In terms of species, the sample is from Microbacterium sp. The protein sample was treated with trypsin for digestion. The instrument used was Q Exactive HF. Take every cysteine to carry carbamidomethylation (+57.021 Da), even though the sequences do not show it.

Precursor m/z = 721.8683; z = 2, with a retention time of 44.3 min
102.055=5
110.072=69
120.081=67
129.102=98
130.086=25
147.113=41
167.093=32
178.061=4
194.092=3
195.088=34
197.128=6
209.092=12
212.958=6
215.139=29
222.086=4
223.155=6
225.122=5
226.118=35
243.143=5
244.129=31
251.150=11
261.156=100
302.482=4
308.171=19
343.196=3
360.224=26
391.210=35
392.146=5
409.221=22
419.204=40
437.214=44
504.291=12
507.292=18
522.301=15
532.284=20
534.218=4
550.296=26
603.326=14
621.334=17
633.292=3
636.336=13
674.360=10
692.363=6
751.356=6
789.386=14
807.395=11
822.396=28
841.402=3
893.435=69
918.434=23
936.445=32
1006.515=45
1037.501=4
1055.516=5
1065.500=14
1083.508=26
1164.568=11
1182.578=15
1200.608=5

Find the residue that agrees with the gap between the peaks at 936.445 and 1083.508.
They sit 147.063 apart, and that matches phenylalanine (F) (residue mass 147.068).

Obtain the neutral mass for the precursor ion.
Applying (m/z − 1.00728) × 2 yields 1441.722 Da.

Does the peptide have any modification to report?
No, none to report.

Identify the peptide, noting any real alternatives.
ELGHLAADEFVNK
Estimated probability: 0.99

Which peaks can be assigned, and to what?
102.055 → a1
110.072 → imm H
120.081 → imm F
129.102 → y1-18
130.086 → y1-17
147.113 → y1
167.093 → int(GH-28)
195.088 → int(GH)
215.139 → a2
223.155 → int(HL-28)
225.122 → b2-18
243.143 → y2-18
244.129 → y2-17
251.150 → int(HL)
261.156 → y2
308.171 → int(LGH)
343.196 → y3-17
360.224 → y3
392.146 → int(DEF)
409.221 → a4
419.204 → b4-18
437.214 → b4
507.292 → y4
522.301 → a5
532.284 → b5-18
550.296 → b5
603.326 → b6-18
621.334 → b6
636.336 → y5
674.360 → b7-18
692.363 → b7
751.356 → y6
789.386 → b8-18
807.395 → b8
822.396 → y7
893.435 → y8
918.434 → b9-18
936.445 → b9
1006.515 → y9
1055.516 → a10
1065.500 → b10-18
1083.508 → b10
1164.568 → b11-18
1182.578 → b11
1200.608 → y11

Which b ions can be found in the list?
b4, b5, b6, b7, b8, b9, b10 and b11.

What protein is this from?
Succinate-semialdehyde dehydrogenase (MLI01_04300, A0A4Y4B152, Microbacterium maritypicum), residues 436 to 448; the same sequence is also encoded elsewhere (other genes: 3).

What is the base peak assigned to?
Ion: y2. m/z: 261.156. Corresponds to the last 2 residues (NK), charge 1+.

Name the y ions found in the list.
y1, y2, y3, y4, y5, y6, y7, y8, y9 and y11.